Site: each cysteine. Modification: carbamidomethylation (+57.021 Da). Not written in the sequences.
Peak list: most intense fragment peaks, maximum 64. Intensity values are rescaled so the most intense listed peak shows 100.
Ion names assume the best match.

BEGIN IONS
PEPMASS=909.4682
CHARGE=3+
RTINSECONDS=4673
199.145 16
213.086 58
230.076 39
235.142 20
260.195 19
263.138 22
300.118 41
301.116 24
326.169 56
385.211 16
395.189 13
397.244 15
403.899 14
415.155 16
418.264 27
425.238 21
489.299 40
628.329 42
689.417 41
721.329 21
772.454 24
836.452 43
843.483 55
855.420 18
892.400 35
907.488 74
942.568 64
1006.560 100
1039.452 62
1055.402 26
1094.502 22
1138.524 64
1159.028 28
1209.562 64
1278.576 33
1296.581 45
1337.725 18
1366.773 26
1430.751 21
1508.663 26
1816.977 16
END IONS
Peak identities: y2 = 260.195 | y4 = 418.264 | y5 = 489.299 | y7 = 689.417 | y8 = 836.452 | y9 = 907.488 | y10 = 1006.560 | b2 = 230.076 | b3 = 301.116 | b4 = 415.155 | b9 = 892.400 | b10 = 1039.452 | b11 = 1138.524 | b12 = 1209.562 | b13 = 1296.581 | b15 = 1508.663 | y8-CH4SO = 772.454 | y18-H2O = 1816.977 | b13-H2O = 1278.576 | internal-VV = 199.145 | internal-PD = 213.086 | internal-SPD = 300.118 | internal-PDL = 326.169 | internal-PDLV = 425.238
Rank 1: NDANPATHAFVASPDLVVAM[Oxidation]TVAGTLK
Est. probability: 99%
Mods: oxidation on M20
Matched intensity: 69%
Observed mass: 2725.383 Da

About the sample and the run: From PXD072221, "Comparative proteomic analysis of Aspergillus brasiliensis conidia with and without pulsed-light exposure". organism=Aspergillus brasiliensis CBS 101740. Sample details: strain: CBS 101740; material: conidia; treatment: pulsed light; dose: 1.24 J/cm2. The protein sample was treated with trypsin for digestion. Instrument of acquisition: Q Exactive HF.